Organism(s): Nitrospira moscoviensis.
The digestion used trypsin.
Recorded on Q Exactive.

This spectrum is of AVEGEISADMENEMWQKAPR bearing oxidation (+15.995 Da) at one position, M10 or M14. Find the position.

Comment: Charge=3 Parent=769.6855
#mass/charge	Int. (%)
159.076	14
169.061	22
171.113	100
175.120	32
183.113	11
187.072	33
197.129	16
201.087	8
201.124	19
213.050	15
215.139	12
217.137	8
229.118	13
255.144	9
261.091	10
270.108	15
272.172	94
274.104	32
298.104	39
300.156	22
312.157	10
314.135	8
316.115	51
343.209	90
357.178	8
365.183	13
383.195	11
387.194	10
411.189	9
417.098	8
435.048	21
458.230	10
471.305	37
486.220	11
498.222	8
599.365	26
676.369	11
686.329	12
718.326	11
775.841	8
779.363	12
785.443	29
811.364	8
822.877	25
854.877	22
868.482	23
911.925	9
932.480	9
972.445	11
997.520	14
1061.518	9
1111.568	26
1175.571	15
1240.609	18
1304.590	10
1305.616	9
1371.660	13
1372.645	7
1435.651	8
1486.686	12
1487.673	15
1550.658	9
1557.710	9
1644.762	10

Placement on M14 fits y7 at 932.480, y8 at 1061.518 and y9 at 1175.571; placement on M10 does not. The site is M14, that is, AVEGEISADMENEM[+15.9949]WQKAPR.

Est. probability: 0.99
Marked peaks: int. SA = 159.076, int. EG-H2O = 169.061, b2 = 171.113, y1 = 175.120, int. IS-H2O = 183.113, int. EG = 187.072, int. IS = 201.124, int. VE = 229.118, y2-NH3 = 255.144, int. ME = 261.091, y2 = 272.172, int. SAD = 274.104, int. EGE-H2O = 298.104, b3 = 300.156, int. EGE = 316.115, y3 = 343.209, b4 = 357.178, y7-NH3²⁺ = 458.230, y4 = 471.305, b5 = 486.220, y5 = 599.365, y11-CH4SO²⁺ = 686.329, y11²⁺ = 718.326, y12²⁺ = 775.841, y13-CH4SO²⁺ = 779.363, y6 = 785.443, y13²⁺ = 811.364, y14-CH4SO²⁺ = 822.877, y14²⁺ = 854.877, y7-CH4SO = 868.482, y7 = 932.480, y8-CH4SO = 997.520, y8 = 1061.518, y9-CH4SO = 1111.568, y9 = 1175.571, y10-CH4SO = 1240.609, y11 = 1435.651, y12-CH4SO = 1486.686, y13-CH4SO = 1557.710